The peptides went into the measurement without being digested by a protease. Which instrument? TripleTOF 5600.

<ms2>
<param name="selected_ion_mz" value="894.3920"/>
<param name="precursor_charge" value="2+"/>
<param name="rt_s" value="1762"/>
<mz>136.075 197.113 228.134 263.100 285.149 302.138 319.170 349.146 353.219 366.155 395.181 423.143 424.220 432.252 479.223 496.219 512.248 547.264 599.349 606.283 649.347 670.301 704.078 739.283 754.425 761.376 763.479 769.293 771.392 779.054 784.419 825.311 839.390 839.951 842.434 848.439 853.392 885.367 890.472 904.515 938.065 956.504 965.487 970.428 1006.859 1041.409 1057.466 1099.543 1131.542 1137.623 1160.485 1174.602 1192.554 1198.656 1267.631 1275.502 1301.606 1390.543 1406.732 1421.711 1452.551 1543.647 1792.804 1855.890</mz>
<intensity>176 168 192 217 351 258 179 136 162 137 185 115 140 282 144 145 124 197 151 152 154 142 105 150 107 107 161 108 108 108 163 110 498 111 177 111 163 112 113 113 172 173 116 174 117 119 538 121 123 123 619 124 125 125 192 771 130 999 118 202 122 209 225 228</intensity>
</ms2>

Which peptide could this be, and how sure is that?
* GLNLDDCSMYEDISRG	very strong, 99%

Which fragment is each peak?
- 136.075: immonium Y
- 228.134: internal-LN
- 285.149: b3
- 302.138: y3-NH3
- 319.170: y3
- 432.252: y4
- 547.264: y5
- 839.390: y7
- 885.367: p-H2O 2+
- 970.428: y8
- 1057.466: y9
- 1160.485: y10
- 1275.502: y11
- 1390.543: y12
- 1452.551: b13-NH3

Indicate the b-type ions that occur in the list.
b3.

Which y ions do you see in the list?
y3, y4, y5, y7, y8, y9, y10, y11 and y12.

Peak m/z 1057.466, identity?
That peak, m/z 1057.466, is y9: the last 9 residues (SMYEDISRG), charge 1+.

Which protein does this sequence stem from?
B-cell antigen receptor complex-associated protein alpha chain (CD79A, P11912), residues 190 to 205.